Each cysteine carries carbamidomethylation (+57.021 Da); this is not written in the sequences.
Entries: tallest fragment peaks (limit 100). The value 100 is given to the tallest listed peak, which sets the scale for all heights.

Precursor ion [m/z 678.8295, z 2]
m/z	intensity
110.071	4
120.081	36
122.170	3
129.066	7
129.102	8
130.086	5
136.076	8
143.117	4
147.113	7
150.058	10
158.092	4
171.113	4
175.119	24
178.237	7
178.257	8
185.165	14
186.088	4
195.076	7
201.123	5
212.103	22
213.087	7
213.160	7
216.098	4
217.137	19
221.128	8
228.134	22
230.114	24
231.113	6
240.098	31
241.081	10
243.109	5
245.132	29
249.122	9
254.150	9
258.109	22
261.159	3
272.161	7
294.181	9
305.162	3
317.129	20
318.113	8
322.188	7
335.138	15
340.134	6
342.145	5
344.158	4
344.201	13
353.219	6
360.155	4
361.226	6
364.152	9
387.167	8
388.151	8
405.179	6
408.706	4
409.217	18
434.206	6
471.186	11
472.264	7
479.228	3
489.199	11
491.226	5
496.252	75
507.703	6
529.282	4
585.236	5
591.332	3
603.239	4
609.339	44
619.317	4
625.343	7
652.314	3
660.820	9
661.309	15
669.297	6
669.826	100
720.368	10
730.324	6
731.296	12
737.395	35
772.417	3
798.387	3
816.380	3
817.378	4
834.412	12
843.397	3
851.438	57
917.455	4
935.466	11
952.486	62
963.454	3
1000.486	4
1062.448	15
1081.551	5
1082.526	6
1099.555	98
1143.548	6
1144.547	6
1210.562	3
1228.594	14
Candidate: QEFTNQISSFR
Posterior probability: 99%
PTMs: none | Formula: C59H89N17O20 | Backbone bonds with an ion: 10 of 10 | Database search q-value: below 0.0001 | Precursor neutral mass: 1355.644 Da | Residues the ladder does not order: none
Marked peaks: 120.081 -> immonium F, 158.092 -> y_1-NH3, 175.119 -> y_1, 201.123 -> IS internal, 216.098 -> TN internal, 221.128 -> FT-CO internal, 230.114 -> a_2, 231.113 -> FT-H2O internal, 240.098 -> b_2-H2O, 241.081 -> b_2-NH3, 243.109 -> NQ internal, 249.122 -> FT internal, 258.109 -> b_2, 305.162 -> y_2-NH3, 322.188 -> y_2, 344.158 -> TNQ internal, 387.167 -> b_3-H2O, 388.151 -> b_3-NH3, 405.179 -> b_3, 409.217 -> y_3, 479.228 -> y_4-NH3, 489.199 -> b_4-NH3, 491.226 -> FTNQ internal, 496.252 -> y_4, 603.239 -> b_5-NH3, 609.339 -> y_5, 669.826 -> precursor-H2O++, 720.368 -> y_6-NH3, 731.296 -> b_6-NH3, 737.395 -> y_6, 834.412 -> y_7-NH3, 843.397 -> b_7-H2O, 851.438 -> y_7, 935.466 -> y_8-NH3, 952.486 -> y_8, 1081.551 -> y_9-H2O, 1082.526 -> y_9-NH3, 1099.555 -> y_9, 1228.594 -> y_10

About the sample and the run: The sample under study is from Moorella thermoacetica ATCC 39073. Proteomics of the Moorella thermoacetica-CdS photosynthetic biohybrid system, aiming to clarify electron transport, CO2 fixation and energy production. The protein sample was treated with trypsin for digestion. Instrument: Orbitrap Fusion Lumos; fragmentation: HCD.